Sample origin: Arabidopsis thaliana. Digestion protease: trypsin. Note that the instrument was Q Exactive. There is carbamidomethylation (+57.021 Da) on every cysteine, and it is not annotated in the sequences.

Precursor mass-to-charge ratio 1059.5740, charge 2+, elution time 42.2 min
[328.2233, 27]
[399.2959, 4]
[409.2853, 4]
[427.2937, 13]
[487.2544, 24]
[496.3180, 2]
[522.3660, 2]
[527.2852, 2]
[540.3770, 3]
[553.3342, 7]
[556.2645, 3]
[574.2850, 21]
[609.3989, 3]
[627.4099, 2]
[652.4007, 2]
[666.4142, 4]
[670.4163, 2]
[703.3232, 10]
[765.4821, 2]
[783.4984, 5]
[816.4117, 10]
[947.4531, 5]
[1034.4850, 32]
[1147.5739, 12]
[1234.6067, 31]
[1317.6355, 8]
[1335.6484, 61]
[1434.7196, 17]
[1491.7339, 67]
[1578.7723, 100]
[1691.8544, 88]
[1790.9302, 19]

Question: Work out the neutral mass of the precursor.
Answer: Neutral mass: 2117.133 Da; formula: (m/z − 1.00728) × 2.

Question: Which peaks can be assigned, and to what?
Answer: {"y4": 487.2544, "y5 +S": 574.2850, "y6 +E": 703.3232, "y7 +L": 816.4117, "y8 +M": 947.4531, "y9 +S": 1034.4850, "y10 +I": 1147.5739, "y11 +S": 1234.6067, "y12 +T": 1335.6484, "y13 +V": 1434.7196, "y14 +G": 1491.7339, "y15 +S": 1578.7723, "y16 +L": 1691.8544, "y17 +V": 1790.9302, "b3 +TLL": 328.2233, "b4 +V": 427.2937, "b5 +L": 540.3770, "b6 +S": 627.4099, "b8 +GV": 783.4984, "y12-H2O": 1317.6355, "b4-H2O": 409.2853, "b5-H2O": 522.3660, "b6-H2O": 609.3989, "b7-H2O": 666.4142, "b8-H2O": 765.4821, "a4": 399.2959}

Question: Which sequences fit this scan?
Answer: TLLVLSGVTSISMLESPENK - almost certain, 99%